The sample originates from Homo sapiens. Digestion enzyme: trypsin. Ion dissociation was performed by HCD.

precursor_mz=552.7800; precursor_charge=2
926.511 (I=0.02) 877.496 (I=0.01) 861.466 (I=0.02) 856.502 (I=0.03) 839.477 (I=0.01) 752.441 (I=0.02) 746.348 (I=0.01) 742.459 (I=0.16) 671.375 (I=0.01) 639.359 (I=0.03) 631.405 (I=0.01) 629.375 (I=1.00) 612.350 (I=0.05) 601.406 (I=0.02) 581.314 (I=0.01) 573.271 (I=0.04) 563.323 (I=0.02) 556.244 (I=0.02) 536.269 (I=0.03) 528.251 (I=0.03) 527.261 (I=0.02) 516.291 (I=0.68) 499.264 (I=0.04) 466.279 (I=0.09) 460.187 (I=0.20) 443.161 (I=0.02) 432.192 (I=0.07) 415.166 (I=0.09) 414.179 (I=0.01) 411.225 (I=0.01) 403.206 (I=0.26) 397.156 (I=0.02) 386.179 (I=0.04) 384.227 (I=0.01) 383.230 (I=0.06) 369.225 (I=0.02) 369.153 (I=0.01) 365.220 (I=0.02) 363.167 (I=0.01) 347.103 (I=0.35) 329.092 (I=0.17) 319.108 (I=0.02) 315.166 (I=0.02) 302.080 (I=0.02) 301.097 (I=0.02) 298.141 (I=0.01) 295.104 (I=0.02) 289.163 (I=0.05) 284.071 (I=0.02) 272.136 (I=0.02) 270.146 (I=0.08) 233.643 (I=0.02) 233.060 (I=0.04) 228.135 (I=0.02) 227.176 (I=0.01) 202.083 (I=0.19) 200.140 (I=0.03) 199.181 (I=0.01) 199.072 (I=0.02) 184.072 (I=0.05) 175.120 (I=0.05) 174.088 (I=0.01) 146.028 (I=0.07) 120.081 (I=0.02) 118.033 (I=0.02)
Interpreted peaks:
  175.120 y1 +R
  289.163 y2 +N
  403.206 y3 +N
  516.291 y4 +L
  629.375 y5 +L
  742.459 y6 +I
  856.502 y7 +N
  272.136 y2-NH3
  386.179 y3-NH3
  499.264 y4-NH3
  612.350 y5-NH3
  839.477 y7-NH3
  926.511 y8-NH3
  174.088 internal SN-CO
  184.072 internal SN-H2O
  199.181 internal IL-CO
  200.140 internal NI-CO
  202.083 internal SN
  227.176 internal IL
  228.135 internal NI
  315.166 internal SNI
Top candidate: C[Carbamidomethyl]SNILLNNR as its M+1 isotope (confidence 60%); or C[Carbamidomethyl]SN[Deamidated]ILLNNR (confidence 30%)
Protein: Cyclin-dependent kinase 13 (CDK13, Q14004)